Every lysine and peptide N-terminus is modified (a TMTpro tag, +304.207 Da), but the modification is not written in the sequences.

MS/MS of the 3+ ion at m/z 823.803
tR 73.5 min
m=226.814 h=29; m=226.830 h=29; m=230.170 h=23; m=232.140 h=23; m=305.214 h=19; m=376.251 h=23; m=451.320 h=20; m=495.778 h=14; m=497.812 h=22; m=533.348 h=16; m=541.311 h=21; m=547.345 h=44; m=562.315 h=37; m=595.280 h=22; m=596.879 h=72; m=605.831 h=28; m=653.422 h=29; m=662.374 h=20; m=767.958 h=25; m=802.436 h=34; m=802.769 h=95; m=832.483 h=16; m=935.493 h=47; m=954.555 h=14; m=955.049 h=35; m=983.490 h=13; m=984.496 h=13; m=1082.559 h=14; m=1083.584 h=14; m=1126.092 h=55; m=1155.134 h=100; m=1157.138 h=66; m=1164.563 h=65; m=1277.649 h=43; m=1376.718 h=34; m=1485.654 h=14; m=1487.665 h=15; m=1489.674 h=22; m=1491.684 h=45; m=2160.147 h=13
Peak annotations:
  232.140 y2
  305.214 cleaved tag
  376.251 b1
  497.812 b4++
  547.345 b5++
  562.315 b3
  595.280 y5
  596.879 b6++
  653.422 b7++
  767.958 b10++
  935.493 y8
  954.555 y15++
  1164.563 y11
  1277.649 y12
  1376.718 y13
Match: AADKVVIGGDQLVSFEGR
Reliability: confident
PTMs: only the fixed ones
Explained intensity: 41%
Precursor neutral mass: 2468.387 Da

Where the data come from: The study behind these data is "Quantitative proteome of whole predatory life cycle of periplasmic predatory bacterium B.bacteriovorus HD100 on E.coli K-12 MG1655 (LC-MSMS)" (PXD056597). The origin of the sample is Bdellovibrio bacteriovorus HD100. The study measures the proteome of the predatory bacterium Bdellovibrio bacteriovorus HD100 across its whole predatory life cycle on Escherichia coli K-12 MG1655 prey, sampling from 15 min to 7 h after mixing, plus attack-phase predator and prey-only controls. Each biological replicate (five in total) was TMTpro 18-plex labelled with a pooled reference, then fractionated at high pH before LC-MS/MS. Conditions of this sample: strain: HD100 and K-12 MG1655; material: cell pellet; genotype: wild type; medium: Ca/HEPES buffer. The proteins underwent trypsin digestion. Run on Orbitrap Fusion Lumos.